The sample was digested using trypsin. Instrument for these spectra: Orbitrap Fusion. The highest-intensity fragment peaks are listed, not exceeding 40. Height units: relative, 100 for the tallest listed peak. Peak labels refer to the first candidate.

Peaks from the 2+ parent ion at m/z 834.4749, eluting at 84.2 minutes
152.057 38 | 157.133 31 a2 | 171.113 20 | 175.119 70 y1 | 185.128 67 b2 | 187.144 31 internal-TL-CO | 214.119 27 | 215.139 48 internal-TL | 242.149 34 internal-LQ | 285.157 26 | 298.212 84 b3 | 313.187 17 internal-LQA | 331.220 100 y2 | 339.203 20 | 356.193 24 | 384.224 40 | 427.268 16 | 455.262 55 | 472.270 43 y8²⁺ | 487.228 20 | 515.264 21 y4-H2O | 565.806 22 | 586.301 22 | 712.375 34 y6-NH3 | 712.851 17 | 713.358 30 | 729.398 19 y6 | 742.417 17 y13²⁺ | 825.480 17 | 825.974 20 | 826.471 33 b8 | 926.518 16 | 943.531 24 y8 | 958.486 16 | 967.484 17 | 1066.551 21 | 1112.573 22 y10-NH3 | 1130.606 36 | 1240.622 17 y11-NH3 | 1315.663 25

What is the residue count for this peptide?
Its length is 15 residues.

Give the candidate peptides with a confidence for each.
ALLLQADTLPVSDRR
Reliability: secure, 99%
Likely co-fragmented peptide: AAAAGC[+57.0215]VVIDNSSLYR/2 at m/z 833.91, with b3 214.119, b4 285.157, y8 967.484, y9 1066.551